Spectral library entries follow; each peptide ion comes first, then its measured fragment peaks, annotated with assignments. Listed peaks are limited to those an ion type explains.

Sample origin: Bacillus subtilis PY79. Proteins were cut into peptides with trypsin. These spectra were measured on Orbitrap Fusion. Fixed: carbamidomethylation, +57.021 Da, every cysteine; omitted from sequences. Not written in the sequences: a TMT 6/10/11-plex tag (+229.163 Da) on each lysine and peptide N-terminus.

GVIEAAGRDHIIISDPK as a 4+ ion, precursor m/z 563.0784
1) 110.071/5 [immonium H]
2) 230.171/16 [cleaved tag]
3) 376.277/17 [y1]
4) 386.261/4 [b2]
5) 473.330/52 [y2]
6) 499.346/3 [b3]
7) 588.358/2 [y3]
8) 628.389/5 [b4]
9) 675.387/3 [y4]
10) 699.427/2 [b5]
11) 788.475/4 [y5]
12) 983.589/3 [b8]
13) 1081.587/1 [b9-17]
14) 1098.615/30 [b9]
15) 1207.679/20 [a10]
16) 1235.674/100 [b10]
17) 1330.739/1 [b11-18]
18) 1433.848/4 [a12]
19) 1461.843/9 [b12]
20) 1776.984/2 [b15]
Est. probability: 99%

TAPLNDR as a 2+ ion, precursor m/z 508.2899
1) 158.093/13 [y1-17]
2) 175.119/81 [y1]
3) 230.171/100 [cleaved tag]
4) 303.224/9 [a1]
5) 331.219/23 [b1]
6) 374.261/12 [a2]
7) 402.256/72 [b2]
8) 584.399/12 [a4]
9) 594.383/10 [b4-18]
10) 597.301/14 [y5-17]
11) 612.394/25 [b4]
12) 614.328/26 [y5]
13) 685.365/24 [y6]
14) 726.437/14 [b5]
15) 841.463/27 [b6]
Est. probability: 98%

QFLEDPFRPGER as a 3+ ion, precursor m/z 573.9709
1) 120.081/4 [immonium F]
2) 175.119/10 [y1]
3) 230.171/14 [cleaved tag]
4) 358.230/11 [b1]
5) 401.231/4 [int PFR]
6) 441.211/3 [y4-17]
7) 458.237/17 [y4]
8) 505.299/12 [b2]
9) 597.313/4 [y5-17]
10) 618.383/8 [b3]
11) 684.350/6 [int PFRPGE]
12) 719.430/3 [a4]
13) 744.382/10 [y6-17]
14) 747.427/8 [b4]
15) 841.436/17 [y7-17]
16) 858.463/100 [y7]
17) 862.454/36 [b5]
18) 1719.908/17 [p]
Est. probability: 99%

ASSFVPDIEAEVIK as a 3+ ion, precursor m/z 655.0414
1) 120.081/45 [immonium F]
2) 230.171/100 [cleaved tag]
3) 326.172/11 [int PDI]
4) 376.277/91 [y1]
5) 455.215/10 [int PDIE]
6) 475.273/13 [b3]
7) 489.361/55 [y2]
8) 588.430/24 [y3]
9) 594.348/13 [a4]
10) 622.342/53 [b4]
11) 693.416/16 [a5]
12) 717.473/12 [y4]
13) 721.410/81 [b5]
14) 788.512/9 [y5]
15) 933.492/42 [b7]
Est. probability: 99%